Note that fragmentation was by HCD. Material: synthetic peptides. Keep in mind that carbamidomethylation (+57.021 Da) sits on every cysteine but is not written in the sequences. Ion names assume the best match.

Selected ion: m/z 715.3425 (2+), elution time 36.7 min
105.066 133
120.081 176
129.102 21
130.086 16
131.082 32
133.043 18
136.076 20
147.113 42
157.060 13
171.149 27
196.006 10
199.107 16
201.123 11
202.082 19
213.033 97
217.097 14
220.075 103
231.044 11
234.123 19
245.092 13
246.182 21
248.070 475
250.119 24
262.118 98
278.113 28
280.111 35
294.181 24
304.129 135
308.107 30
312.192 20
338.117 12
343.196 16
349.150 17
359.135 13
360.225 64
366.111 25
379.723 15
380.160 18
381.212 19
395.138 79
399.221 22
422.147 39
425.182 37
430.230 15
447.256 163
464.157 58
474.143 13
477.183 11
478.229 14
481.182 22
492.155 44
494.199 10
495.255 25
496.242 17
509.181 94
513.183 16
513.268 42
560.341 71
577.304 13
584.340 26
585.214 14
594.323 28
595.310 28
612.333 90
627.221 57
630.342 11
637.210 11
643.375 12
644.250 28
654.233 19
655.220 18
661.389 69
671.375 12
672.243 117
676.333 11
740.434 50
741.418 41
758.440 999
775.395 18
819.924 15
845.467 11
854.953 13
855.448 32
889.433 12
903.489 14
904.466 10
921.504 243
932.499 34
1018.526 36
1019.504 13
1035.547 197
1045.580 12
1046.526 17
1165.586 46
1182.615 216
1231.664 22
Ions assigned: 147.113 [y(1)]; 246.182 [y(2)]; 360.225 [y(3)]; 447.256 [y(4)]; 560.341 [y(5)]; 661.389 [y(6)]; 758.440 [y(7)]; 379.723 [y(7)^2]; 921.504 [y(8)]; 1035.547 [y(9)]; 1182.615 [y(10)]; 248.070 [b(2)]; 395.138 [b(3)]; 509.181 [b(4)]; 672.243 [b(5)]; 129.102 [y(1)-H2O]; 130.086 [y(1)-NH3]; 343.196 [y(3)-NH3]; 430.230 [y(4)-NH3]; 643.375 [y(6)-H2O]; 740.434 [y(7)-H2O]; 741.418 [y(7)-NH3]; 903.489 [y(8)-H2O]; 1018.526 [y(9)-NH3]; 1165.586 [y(10)-NH3]; 492.155 [b(4)-NH3]; 654.233 [b(5)-H2O]; 655.220 [b(5)-NH3]; 220.075 [a(2)]; 644.250 [a(5)]; 199.107 [internal-PT]; 201.123 [internal-LS]; 202.082 [internal-SN]; 234.123 [internal-FN-CO]; 250.119 [internal-NY-CO]; 262.118 [internal-FN]; 278.113 [internal-NY]; 280.111 [internal-CF-CO]; 294.181 [internal-PTL-H2O]; 308.107 [internal-CF]; 312.192 [internal-PTL]; 399.221 [internal-PTLS]; 422.147 [internal-CFN]; 425.182 [internal-FNY]; 513.268 [internal-PTLSN]; 585.214 [internal-CFNY]; 612.333 [internal-PTLSNV]; 120.081 [imm(F)]; 133.043 [imm(C(cam))]; 136.076 [imm(Y)]
Top candidate: SCFNYPTLSNVK
How sure: 0.99
Modified residues: only the fixed ones
Molecular formula: C63H96N16O20S
Calculated mass: 1428.6708 Da
Error: -0.2 ppm
Bond coverage: 10 of 11
Measured neutral mass: 1428.670 Da